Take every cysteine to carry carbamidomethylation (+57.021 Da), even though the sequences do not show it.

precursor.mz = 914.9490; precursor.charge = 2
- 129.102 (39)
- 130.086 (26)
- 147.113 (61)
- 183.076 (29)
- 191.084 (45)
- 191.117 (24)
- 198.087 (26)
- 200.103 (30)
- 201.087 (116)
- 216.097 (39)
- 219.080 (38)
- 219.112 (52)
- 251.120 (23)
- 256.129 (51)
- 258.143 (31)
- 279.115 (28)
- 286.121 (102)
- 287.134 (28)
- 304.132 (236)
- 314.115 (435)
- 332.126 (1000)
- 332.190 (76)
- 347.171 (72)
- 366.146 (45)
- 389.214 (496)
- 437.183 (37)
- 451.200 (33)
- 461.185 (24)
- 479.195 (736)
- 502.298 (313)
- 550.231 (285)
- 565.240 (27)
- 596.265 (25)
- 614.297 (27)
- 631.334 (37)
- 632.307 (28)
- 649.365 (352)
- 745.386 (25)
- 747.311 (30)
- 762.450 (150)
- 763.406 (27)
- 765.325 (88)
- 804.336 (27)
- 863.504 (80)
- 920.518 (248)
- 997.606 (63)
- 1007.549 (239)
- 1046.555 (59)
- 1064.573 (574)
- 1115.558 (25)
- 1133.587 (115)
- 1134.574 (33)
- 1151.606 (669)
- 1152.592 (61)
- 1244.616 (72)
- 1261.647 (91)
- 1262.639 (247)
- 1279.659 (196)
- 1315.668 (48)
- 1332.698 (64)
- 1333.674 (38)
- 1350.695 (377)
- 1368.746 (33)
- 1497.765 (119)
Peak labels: 129.102 [y1-H2O], 130.086 [y1-NH3], 147.113 [y1], 183.076 [b2-H2O], 191.084 [int SM-CO], 191.117 [int FA-CO], 198.087 [int QS-H2O], 200.103 [int AQ], 201.087 [b2], 216.097 [int QS], 219.080 [int SM], 219.112 [int FA], 251.120 [int MF-CO], 258.143 [y2-NH3], 279.115 [int MF], 287.134 [int AQS], 304.132 [a3], 314.115 [b3-H2O], 332.126 [b3], 332.190 [y3], 347.171 [int FAQ], 366.146 [int SMF], 389.214 [y4], 437.183 [int SMFA], 451.200 [a4], 461.185 [b4-H2O], 479.195 [b4], 502.298 [y5], 550.231 [b5], 631.334 [y13-H2O^2], 649.365 [y6], 747.311 [b7-H2O], 762.450 [y7], 765.325 [b7], 804.336 [b8-H2O], 863.504 [y8], 920.518 [y9], 1007.549 [y10], 1046.555 [y11-H2O], 1064.573 [y11], 1133.587 [y12-H2O], 1134.574 [y12-NH3], 1151.606 [y12], 1261.647 [y13-H2O], 1262.639 [y13-NH3], 1279.659 [y13], 1332.698 [y14-H2O], 1333.674 [y14-NH3], 1350.695 [y14], 1497.765 [y15]
Proposed sequence: [Acetyl]-ASMFAQSGSGTLFLGGQK (near certain)
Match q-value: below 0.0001; From protein: T-complex protein 1 subunit alpha (SMACR_01159, A0A8S8ZE46); Species: Sordaria macrospora; Order taken from the database: A1-S2, G16-Q17

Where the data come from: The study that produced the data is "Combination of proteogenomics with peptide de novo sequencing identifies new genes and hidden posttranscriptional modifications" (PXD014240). Sampled organism(s): Sordaria macrospora. Sample conditions: strain: R19027 (wild type); genotype: wild type; genome: PRJNA391581; material: mycelium; time: 7 days; medium: BMM liquid medium; method: trypsin digestion, pH 8. Digestion protease: trypsin.